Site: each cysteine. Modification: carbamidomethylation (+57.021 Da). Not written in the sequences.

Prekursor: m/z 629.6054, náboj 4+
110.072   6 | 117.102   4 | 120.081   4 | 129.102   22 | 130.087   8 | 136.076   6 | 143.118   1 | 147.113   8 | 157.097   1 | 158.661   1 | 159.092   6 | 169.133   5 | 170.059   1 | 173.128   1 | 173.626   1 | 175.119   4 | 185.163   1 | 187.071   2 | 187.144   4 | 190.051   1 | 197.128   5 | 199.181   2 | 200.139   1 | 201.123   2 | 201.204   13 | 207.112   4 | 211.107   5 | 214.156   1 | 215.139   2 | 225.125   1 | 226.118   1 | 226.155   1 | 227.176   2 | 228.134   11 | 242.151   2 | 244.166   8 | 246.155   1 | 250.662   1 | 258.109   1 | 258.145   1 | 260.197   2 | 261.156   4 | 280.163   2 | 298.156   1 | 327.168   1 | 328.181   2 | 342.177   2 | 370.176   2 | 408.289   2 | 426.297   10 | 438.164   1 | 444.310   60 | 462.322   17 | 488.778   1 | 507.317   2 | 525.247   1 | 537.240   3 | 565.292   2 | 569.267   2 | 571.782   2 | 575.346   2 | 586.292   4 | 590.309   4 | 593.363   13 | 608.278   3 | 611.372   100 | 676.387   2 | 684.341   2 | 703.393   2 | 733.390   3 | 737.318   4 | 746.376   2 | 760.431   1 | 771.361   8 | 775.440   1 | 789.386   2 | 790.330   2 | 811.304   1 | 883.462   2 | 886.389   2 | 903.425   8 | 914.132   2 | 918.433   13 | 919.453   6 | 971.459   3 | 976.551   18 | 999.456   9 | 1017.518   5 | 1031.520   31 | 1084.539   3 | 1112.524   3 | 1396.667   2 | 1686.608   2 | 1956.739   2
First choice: WKDGVPVTLGVTSAKPVNHITAPK, probable
Error: -1.3 ppm | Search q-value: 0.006 | Order not fixed by the main ion series: W1-V5, V7-T8, G10-K15, P16-A22
Fragment assignments: [(110.07, "immonium H"), (129.10, "y1-H2O"), (130.09, "y1-NH3"), (147.11, "y1"), (159.09, "immonium W"), (226.16, "y2-H2O"), (244.17, "y2"), (298.16, "b2-NH3"), (342.18, "b6(2+)"), (488.78, "y9(2+)"), (569.27, "b5-NH3"), (586.29, "b5"), (760.43, "y15(2+)"), (883.46, "b8"), (976.55, "y9")]
Looks chimeric with: HNDAVAEMGEQIDTLNK [z=3] - y2 261.16, b5 537.24, y5 590.31, b6 608.28, y6 703.39, b7 737.32, y9 1017.52

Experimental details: Sample source (organism): Apis mellifera. Digestion: trypsin. Instrument = Q Exactive.